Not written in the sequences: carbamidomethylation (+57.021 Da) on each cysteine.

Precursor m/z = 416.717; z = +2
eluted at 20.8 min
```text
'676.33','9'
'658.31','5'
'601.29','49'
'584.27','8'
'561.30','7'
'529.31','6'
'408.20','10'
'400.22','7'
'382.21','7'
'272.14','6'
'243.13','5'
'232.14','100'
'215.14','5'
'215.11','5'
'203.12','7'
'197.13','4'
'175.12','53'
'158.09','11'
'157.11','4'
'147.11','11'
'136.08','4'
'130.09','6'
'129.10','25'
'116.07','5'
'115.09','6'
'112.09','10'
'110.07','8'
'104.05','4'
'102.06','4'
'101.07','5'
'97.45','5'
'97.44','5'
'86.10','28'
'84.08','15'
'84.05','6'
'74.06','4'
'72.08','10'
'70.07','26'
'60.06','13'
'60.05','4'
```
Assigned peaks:
| m/z | ion |
|---|---|
| 175.12 | y1 |
| 232.14 | y2 |
| 561.30 | y5 |
| 676.33 | y6 |
| 272.14 | b2 |
| 601.29 | b5 |
| 658.31 | b6 |
| 157.11 | y1-H2O |
| 158.09 | y1-NH3 |
| 215.11 | y2-NH3 |
| 584.27 | b5-NH3 |
| 408.20 | parent-NH3(2+) |
| 197.13 | internal TI-H2O |
| 215.14 | internal TI |
| 74.06 | immonium T |
| 86.10 | immonium L/I |
| 112.09 | immonium R-NH3 |
Top hit: RDTIN(deam)GR, good
Theoretical neutral mass: 831.4199 Da
Intensity explained: 62%
Cleavages seen: 4 of 6
Taxon: Mus musculus
Order not shown by the fragments: T3-N5

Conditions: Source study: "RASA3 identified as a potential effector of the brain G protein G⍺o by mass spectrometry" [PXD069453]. The biological source of the sample is Mus musculus. The sample: material: whole brain lysate immunoprecipitate; treatment: anti-Gαo IP, GTPγS; dose: 100 µM nucleotide; extract: gel plug in-gel tryptic digest. Digestion was done with trypsin. The spectra come from Q Exactive Plus, and fragmentation was by HCD.